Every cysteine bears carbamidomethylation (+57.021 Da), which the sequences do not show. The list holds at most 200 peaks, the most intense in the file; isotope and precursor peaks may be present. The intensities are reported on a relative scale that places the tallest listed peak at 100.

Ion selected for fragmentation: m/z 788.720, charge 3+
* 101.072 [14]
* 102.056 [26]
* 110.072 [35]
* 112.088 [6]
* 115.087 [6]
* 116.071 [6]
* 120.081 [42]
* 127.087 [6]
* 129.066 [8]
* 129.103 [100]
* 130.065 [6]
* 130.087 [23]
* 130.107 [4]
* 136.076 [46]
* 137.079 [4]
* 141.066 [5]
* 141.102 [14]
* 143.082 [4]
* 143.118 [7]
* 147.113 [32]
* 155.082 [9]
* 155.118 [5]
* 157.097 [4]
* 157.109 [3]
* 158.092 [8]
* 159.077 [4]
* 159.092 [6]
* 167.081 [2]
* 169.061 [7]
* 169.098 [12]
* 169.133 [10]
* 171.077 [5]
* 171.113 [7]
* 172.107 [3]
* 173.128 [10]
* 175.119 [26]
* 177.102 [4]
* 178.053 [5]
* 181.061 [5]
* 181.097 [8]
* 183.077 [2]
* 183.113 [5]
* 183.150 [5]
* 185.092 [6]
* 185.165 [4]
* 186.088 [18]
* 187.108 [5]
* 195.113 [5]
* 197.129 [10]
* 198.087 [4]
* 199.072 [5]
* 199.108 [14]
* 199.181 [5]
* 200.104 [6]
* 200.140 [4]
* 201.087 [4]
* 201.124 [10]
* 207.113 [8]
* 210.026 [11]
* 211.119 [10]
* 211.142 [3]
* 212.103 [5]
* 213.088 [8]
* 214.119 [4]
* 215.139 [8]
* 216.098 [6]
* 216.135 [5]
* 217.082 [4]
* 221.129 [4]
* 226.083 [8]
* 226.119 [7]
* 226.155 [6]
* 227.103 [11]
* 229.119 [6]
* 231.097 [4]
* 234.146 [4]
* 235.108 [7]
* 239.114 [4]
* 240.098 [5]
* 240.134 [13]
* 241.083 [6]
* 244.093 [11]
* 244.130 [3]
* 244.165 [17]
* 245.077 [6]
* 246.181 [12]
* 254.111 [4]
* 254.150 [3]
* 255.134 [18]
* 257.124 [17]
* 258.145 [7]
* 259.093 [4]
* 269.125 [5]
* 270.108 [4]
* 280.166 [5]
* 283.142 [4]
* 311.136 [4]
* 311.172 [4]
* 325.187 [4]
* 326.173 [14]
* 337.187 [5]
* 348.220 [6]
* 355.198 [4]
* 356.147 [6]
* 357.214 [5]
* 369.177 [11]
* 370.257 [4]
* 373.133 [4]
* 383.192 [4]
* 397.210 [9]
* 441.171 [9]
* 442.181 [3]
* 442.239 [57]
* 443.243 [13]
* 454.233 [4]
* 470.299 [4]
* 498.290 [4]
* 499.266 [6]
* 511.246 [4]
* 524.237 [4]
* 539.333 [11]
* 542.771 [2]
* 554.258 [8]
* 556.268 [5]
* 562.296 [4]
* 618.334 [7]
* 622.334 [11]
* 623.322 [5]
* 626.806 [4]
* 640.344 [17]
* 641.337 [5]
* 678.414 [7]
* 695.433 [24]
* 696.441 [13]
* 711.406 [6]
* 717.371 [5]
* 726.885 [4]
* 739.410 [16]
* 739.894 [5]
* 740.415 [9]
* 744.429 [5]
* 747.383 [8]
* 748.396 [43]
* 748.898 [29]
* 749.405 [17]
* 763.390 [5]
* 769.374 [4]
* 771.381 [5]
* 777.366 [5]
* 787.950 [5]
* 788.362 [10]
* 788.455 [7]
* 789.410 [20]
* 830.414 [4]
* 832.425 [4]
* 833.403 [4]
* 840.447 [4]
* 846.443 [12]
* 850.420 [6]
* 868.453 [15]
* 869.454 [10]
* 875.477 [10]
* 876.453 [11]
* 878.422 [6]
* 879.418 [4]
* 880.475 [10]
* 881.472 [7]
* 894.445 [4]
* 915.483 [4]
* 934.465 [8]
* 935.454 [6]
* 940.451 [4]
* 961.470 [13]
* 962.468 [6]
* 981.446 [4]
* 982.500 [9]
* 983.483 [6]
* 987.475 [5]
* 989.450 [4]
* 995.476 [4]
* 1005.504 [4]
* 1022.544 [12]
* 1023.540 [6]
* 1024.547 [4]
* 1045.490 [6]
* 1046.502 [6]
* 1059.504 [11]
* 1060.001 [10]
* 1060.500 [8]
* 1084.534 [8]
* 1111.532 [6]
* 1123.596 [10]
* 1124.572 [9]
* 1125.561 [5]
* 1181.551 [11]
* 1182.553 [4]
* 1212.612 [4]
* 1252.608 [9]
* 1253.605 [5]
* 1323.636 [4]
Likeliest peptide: ARVDPTVENEETFMNRVEVK at M+1
ID confidence: probable
Mods: none
Chemical formula: C100H163N29O35S
Cleavages seen: 12 of 19
From protein: Mortality factor 4-like protein 1 (MORF4L1, Q9UBU8)
Location: 177-196
Organism: Homo sapiens
Observed mass: 2363.138 Da (M+1 peak)
Order not fixed by the main ion series: A1-D4, P5-T6, N15-E18
Annotation:
147.11	y1
246.18	y2
744.43	y6
875.48	y7
1022.54	y8
1123.60	y9
562.30	y9++
961.47	y16++
442.24	b4
640.34	b6
739.41	b7
868.45	b8
982.50	b9
1111.53	b10
556.27	b10++
1059.50	b18++
129.10	y1-H2O
130.09	y1-NH3
357.21	y3-H2O
211.12	b2-NH3
622.33	b6-H2O
623.32	b6-NH3
1323.64	b12-H2O
373.13	int. ENE
499.27	int. NRVE
102.06	Imm-E
112.09	Imm-R-NH3
120.08	Imm-F
130.11	y1-H2O isotope
443.24	b4 isotope
740.42	b7 isotope
869.45	b8 isotope
1023.54	y8 isotope
1024.55	y8 2nd isotope
1060.00	b18++ isotope
1060.50	b18++ 2nd isotope

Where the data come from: Organism of origin: Homo sapiens. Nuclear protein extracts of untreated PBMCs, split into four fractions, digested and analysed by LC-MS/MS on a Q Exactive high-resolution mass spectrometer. Recorded for this sample: material: peripheral blood mononuclear cells; treatment: untreated control; extract: nuclear proteins; method: Q Exactive LC-MS/MS. Proteins were cut into peptides with trypsin. The technique used to fragment the peptides was HCD.